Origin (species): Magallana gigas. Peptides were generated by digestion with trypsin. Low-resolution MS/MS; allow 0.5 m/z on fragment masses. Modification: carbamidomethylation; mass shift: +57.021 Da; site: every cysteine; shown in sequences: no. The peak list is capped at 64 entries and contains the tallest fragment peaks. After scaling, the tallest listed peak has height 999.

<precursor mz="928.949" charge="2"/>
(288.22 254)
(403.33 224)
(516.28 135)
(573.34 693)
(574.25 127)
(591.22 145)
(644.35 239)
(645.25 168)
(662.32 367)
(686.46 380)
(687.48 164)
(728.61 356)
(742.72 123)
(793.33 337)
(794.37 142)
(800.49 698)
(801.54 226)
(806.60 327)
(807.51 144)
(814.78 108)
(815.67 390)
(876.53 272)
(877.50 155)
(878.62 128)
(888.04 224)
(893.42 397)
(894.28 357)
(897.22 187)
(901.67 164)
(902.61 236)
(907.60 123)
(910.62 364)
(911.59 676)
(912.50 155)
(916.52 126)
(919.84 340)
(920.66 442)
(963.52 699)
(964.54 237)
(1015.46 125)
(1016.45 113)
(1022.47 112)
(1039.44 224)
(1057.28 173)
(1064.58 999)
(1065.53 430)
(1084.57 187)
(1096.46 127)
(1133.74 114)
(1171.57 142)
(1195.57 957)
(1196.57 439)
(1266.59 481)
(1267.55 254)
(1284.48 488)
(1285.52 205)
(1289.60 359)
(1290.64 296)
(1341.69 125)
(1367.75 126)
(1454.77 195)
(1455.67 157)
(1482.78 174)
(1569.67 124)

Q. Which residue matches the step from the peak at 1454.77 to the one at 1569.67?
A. It works out to 114.90, which fits aspartate (D) (residue mass 115.03).

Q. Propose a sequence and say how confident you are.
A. NIM[Oxidation]DTAMTYNLGLDLR
Conf.: 0.99

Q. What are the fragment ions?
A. 288.22 y_2, 403.33 y_3, 516.28 y_4, 573.34 y_5, 686.46 y_6, 800.49 y_7, 963.52 y_8, 1064.58 y_9, 1195.57 y_10, 1266.59 y_11, 1367.75 y_12, 1482.78 y_13, 815.67 y_14^2, 591.22 b_5, 662.32 b_6, 793.33 b_7, 1171.57 b_10, 1284.48 b_11, 1341.69 b_12, 1454.77 b_13, 1569.67 b_14, 644.35 b_6-H2O, 1039.44 b_9-H2O, 919.84 p-H2O^2, 687.48 y_6+i, 794.37 b_7+i, 801.54 y_7+i, 964.54 y_8+i, 1065.53 y_9+i, 1196.57 y_10+i, 1285.52 b_11+i, 1455.67 b_13+i

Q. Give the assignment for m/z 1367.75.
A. For m/z 1367.75, the assignment is y_12: the last 12 residues (TAMTYNLGLDLR), charge 1+.

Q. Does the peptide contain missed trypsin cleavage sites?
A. None present.

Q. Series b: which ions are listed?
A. b5, b6, b7, b10, b11, b12, b13 and b14.